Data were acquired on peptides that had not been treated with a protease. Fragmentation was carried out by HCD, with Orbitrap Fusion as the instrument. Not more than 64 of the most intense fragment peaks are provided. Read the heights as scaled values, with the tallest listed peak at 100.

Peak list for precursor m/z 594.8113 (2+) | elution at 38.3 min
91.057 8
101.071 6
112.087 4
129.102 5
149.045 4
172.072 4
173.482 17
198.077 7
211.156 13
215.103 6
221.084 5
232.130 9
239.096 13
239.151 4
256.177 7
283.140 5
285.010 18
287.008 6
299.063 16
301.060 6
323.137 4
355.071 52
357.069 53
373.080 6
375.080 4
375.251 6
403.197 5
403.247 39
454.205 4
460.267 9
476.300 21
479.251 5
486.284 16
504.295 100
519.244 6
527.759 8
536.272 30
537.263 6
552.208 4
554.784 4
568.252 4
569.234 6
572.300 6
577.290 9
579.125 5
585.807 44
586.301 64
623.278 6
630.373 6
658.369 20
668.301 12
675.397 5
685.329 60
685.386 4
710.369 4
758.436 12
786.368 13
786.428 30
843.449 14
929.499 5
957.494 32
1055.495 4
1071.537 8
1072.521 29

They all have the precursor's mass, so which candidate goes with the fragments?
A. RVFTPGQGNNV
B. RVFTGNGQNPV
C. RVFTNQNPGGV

Candidate A, RVFTPGQGNNV. A count of matched b and y ions gives 13 for A, 7 for B and 10 for C.

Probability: 0.99
Peak annotations: 101.07 immonium Q, 112.09 immonium R-NH3, 172.07 int GN, 215.10 y2-NH3, 232.13 y2, 239.15 b2-NH3, 256.18 b2, 283.14 int PGQ, 375.25 a3, 403.20 y4, 403.25 b3, 454.21 int PGQGN, 476.30 a4, 479.25 b9²⁺, 486.28 b4-H2O, 504.30 b4, 527.76 b10-NH3²⁺, 536.27 b10²⁺, 568.25 int PGQGNN, 585.81 parent-H2O²⁺, 586.30 parent-NH3²⁺, 630.37 a6, 658.37 b6, 668.30 y7-NH3, 685.33 y7, 758.44 a7, 786.43 b7, 843.45 b8, 929.50 a9, 957.49 b9, 1071.54 b10